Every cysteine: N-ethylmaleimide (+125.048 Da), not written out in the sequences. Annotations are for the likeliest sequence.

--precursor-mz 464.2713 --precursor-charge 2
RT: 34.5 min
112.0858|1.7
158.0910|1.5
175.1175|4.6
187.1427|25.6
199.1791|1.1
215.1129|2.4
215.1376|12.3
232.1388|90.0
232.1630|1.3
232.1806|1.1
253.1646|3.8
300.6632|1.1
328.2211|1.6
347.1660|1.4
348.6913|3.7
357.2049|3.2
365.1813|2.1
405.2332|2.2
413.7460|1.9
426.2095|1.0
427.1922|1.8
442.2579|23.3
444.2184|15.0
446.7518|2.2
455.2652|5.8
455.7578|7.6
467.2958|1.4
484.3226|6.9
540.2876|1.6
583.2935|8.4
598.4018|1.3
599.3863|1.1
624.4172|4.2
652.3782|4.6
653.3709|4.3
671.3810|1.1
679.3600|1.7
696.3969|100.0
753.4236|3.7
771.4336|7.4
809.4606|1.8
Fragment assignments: 112.0858 = imm. R-NH3, 158.0910 = y1-NH3, 175.1175 = y1, 187.1427 = a2, 215.1129 = y2-NH3, 215.1376 = b2, 232.1388 = y2, 300.6632 = y5++, 328.2211 = b3, 347.1660 = y3, 348.6913 = y6-NH3++, 357.2049 = y6++, 405.2332 = y7-NH3++, 413.7460 = y7++, 426.2095 = y4-H2O, 427.1922 = y4-NH3, 444.2184 = y4, 455.2652 = precursor-H2O++, 455.7578 = precursor-NH3++, 467.2958 = b4-NH3, 484.3226 = b4, 583.2935 = y5-NH3, 696.3969 = b6, 753.4236 = b7, 809.4606 = y7-NH3
Possible sequences:
#1 TLIRPDGR [very strong]
Formula: C39H70N14O12
Calculated monoisotopic mass: 926.5298 Da
Precursor mass error: -1.8 ppm
Share of listed intensity explained: 83%
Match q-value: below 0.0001
Observed mass: 926.528 Da

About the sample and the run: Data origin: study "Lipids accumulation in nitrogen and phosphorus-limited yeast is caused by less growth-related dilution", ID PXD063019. Species listed for the study: Yarrowia lipolytica and Rhodotorula toruloides. The digestion used trypsin. Fragmented using HCD.